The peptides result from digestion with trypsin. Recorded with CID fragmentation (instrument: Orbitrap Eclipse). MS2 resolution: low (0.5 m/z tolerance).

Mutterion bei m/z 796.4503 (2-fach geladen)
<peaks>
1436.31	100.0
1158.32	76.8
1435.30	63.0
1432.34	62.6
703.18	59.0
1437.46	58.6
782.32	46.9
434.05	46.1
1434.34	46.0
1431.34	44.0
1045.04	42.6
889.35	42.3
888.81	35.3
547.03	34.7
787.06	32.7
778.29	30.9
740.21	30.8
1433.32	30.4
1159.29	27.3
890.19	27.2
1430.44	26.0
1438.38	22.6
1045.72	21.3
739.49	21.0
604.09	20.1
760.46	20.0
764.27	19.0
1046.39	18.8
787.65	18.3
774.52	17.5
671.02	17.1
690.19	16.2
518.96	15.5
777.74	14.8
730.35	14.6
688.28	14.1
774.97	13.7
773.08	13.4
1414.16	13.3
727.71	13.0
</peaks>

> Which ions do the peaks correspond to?
434.05 is b1+, 518.96 is y5+, 547.03 is b2+, 604.09 is b3+, 703.18 is y7+ or b4+, 760.46 is b5+, 787.06 is prec-H2O++, 889.35 is y9+, 890.19 is y9+ isotope, 1158.32 is y12+, 1159.29 is y12+ isotope

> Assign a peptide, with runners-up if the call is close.
[+304.2071]-EIGVGEIASISGR, probability 0.99

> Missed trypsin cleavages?
It has none.

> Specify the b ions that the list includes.
b1, b2, b3 and b5.

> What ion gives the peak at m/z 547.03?
m/z 547.03 is due to b2+, that is, the first 2 residues (EI), charge 1+.

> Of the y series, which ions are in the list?
y5, y9 and y12.